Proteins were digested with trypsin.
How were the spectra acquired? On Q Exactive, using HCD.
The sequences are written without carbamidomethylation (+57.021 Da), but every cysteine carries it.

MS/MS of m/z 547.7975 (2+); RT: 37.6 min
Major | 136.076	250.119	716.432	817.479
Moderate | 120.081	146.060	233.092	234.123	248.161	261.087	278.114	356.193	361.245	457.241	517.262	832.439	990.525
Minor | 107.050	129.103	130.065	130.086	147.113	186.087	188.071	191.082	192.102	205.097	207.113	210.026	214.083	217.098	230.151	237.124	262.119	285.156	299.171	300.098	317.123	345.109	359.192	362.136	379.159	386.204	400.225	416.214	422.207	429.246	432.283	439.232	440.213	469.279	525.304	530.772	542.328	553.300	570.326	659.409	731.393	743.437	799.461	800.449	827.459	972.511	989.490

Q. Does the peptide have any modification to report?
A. None to report.

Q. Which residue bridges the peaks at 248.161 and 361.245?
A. The step is 113.084; leucine or isoleucine (L/I) has residue mass 113.084 and matches it.

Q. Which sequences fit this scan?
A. NYTGINAITK (prob. 99%)

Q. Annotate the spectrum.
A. 250.12 a(2), 136.08 Y immonium, 817.48 y(8), 716.43 y(7), 278.11 b(2), 248.16 y(2), 356.19 internal GINA, 261.09 b(2)-17, 361.25 y(3), 147.11 y(1), 432.28 y(4), 129.10 y(1)-18, 659.41 y(6), 299.17 internal INA, 285.16 internal GIN, 799.46 y(8)-18, 186.09 internal NA, 379.16 b(3), 130.09 y(1)-17, 386.20 internal TGIN, 800.45 y(8)-17, 362.14 b(3)-17, 230.15 y(2)-18
Further peaks fit a co-eluting peptide: NFTTITGPDK (2+, m/z 547.28): 262.12 b(2), 359.19 y(3), 416.21 y(4), 517.26 y(5), 731.39 y(7), 832.44 y(8)